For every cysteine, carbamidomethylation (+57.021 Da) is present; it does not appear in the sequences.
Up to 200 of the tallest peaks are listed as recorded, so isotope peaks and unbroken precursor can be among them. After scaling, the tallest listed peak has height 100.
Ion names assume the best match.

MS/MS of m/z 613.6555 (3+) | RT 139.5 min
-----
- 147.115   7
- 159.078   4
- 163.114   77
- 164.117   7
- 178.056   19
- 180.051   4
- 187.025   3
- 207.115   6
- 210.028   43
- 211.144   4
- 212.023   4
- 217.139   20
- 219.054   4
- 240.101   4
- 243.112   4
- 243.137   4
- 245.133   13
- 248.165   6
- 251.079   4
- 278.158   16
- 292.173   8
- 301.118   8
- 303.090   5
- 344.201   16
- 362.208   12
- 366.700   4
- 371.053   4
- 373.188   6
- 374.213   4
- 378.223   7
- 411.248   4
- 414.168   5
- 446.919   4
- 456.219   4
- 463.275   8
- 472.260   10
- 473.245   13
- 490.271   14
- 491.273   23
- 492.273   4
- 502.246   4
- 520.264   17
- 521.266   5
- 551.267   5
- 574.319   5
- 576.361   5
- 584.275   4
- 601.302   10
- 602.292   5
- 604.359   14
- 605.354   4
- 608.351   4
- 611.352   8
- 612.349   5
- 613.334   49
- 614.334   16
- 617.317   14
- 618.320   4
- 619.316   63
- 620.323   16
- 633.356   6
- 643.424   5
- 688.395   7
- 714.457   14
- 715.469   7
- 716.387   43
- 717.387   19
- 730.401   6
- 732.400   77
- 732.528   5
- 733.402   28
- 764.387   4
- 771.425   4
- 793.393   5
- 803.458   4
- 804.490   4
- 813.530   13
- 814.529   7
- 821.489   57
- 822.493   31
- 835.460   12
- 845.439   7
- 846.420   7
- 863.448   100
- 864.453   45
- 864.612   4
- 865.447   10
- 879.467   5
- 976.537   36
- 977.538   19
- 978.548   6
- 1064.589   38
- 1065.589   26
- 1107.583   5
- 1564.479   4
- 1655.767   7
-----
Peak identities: 147.115 y1 +K, 248.165 y2 +T, 362.208 y3 +N, 490.271 y4 +Q, 619.316 y5 +E, 732.400 y6 +I, 366.700 y6^2, 373.188 b3 +FN(-17.03)K, 617.317 b5 +PF, 716.387 b6 +V, 863.448 b7 +F, 976.537 b8 +L, 1107.583 b9 +M, 344.201 y3-H2O, 472.260 y4-H2O, 473.245 y4-NH3, 601.302 y5-H2O, 602.292 y5-NH3, 845.439 b7-H2O, 846.420 b7-NH3, 688.395 a6, 835.460 a7, 243.112 QN internal, 243.137 IE internal, 245.133 PF internal, 491.273 PFVF internal, 604.359 PFVFL internal, 492.273 PFVF internal isotope, 618.320 b5 isotope, 620.323 y5 isotope, 717.387 b6 isotope, 733.402 y6 isotope, 864.453 b7 isotope, 977.538 b8 isotope, 978.548 b8 2nd isotope
Proposed peptides:
* FN(-17.03)KPFVFLMIEQNTK (confidence 70%)
* none of these (confidence 30%)
Measured neutral mass: 1837.945 Da

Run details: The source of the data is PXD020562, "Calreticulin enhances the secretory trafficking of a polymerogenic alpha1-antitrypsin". The sample was taken from Homo sapiens. Conditions of this sample: strain: Huh7.5; material: hepatoma cells; treatment: transfected with eYFP-ATZ; extract: GFP-Trap pull-down of eYFP-ATZ. Digest: trypsin. Fragmentation type: HCD.